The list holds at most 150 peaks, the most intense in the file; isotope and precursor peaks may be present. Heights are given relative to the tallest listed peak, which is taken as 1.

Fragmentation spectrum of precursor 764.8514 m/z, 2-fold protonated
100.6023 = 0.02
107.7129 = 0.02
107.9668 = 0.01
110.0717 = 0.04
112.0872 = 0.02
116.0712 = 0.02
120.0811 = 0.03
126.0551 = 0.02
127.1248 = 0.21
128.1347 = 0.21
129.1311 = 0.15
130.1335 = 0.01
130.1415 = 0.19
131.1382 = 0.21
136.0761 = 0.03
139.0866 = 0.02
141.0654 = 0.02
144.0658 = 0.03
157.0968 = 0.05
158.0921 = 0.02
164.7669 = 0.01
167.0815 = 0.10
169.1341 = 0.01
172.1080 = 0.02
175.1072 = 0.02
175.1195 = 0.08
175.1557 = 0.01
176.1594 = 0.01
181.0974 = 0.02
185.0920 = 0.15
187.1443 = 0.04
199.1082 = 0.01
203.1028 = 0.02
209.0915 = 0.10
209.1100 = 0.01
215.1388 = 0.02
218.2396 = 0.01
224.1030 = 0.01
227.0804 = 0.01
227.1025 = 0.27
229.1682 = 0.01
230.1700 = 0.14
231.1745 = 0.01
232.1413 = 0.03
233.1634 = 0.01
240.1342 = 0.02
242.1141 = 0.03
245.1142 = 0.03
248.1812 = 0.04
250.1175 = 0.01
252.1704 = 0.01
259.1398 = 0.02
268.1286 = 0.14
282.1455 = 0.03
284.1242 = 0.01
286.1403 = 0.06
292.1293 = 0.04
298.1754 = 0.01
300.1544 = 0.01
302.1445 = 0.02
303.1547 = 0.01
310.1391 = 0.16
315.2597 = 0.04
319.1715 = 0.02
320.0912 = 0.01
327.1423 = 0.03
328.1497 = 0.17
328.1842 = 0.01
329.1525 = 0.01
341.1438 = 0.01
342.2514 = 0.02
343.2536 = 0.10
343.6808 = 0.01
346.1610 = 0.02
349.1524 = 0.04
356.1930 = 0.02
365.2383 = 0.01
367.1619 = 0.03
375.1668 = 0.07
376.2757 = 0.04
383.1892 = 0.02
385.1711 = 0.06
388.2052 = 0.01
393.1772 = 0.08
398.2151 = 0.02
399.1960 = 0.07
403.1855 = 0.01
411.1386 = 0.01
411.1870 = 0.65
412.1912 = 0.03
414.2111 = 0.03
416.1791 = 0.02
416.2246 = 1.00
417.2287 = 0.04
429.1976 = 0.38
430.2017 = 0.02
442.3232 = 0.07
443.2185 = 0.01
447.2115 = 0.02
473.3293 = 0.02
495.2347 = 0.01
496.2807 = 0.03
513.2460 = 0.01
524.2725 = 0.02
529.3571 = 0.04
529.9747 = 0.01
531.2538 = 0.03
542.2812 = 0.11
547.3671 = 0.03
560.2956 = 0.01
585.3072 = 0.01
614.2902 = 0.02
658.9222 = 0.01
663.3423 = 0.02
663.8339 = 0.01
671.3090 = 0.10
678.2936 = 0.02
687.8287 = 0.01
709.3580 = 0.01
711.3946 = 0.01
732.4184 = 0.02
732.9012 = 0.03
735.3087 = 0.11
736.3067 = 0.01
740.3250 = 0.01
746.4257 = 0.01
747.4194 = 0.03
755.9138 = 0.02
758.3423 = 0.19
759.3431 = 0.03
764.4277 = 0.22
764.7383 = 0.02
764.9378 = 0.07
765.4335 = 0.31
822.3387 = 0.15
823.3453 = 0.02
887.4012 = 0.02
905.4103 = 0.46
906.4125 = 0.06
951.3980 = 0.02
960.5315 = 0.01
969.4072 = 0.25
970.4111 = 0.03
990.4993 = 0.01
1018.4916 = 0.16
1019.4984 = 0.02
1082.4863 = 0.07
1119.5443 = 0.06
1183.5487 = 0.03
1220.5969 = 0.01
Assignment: [Acetyl]-TTTTIFSGM[Oxidation]DPSGR, probability 99%
PTMs: acetylation on the N-terminus and oxidation on M9
Monoisotopic mass: 1527.6875 Da
Precursor mass error: +0.5 ppm
Observed mass: 1527.688 Da
Order not shown by the fragments: none
Interpreted peaks: 112.0872 imm(R-NH3); 116.0712 a1; 120.0811 imm(F); 127.1248 reporter; 128.1347 reporter; 129.1311 reporter; 130.1335 reporter; 130.1415 reporter; 131.1382 reporter; 144.0658 b1; 157.0968 internal PS-CO; 158.0921 y1-NH3; 167.0815 internal PS-H2O; 175.1072 internal TT-CO; 175.1195 y1; 185.0920 internal PS; 187.1443 internal TI-CO; 203.1028 internal TT; 215.1388 internal TI; 224.1030 internal PSG-H2O; 227.1025 b2-H2O; 232.1413 y2; 242.1141 internal PSG; 245.1142 b2; 292.1293 internal FSG; 302.1445 y3-NH3; 319.1715 y3; 320.0912 internal GM[Oxidation]D; 328.1497 b3-H2O; 329.1525 b3-H2O M+1; 346.1610 b3; 398.2151 y4-H2O; 399.1960 y4-NH3; 416.2246 y4; 417.2287 y4 M+1; 429.1976 b4-H2O; 430.2017 b4-H2O M+1; 447.2115 b4; 513.2460 y5-H2O; 531.2538 y5; 542.2812 b5-H2O; 560.2956 b5; 614.2902 y6-CH4SO; 671.3090 y7-CH4SO; 678.2936 y6; 735.3087 y7; 736.3067 y7 M+1; 758.3423 y8-CH4SO; 759.3431 y8-CH4SO M+1; 822.3387 y8; 823.3453 y8 M+1; 905.4103 y9-CH4SO; 906.4125 y9-CH4SO M+1; 951.3980 y9-H2O; 969.4072 y9; 970.4111 y9 M+1; 1018.4916 y10-CH4SO; 1019.4984 y10-CH4SO M+1; 1082.4863 y10; 1119.5443 y11-CH4SO; 1183.5487 y11; 1220.5969 y12-CH4SO

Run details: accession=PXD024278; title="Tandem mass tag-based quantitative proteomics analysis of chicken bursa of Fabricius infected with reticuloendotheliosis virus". Material from Gallus gallus was analysed. Sample conditions: strain: specific-pathogen-free chicken; material: bursa of Fabricius; fraction: 5. Enzymatic digestion was performed using trypsin. Note that the data were acquired on Q Exactive Plus with HCD fragmentation.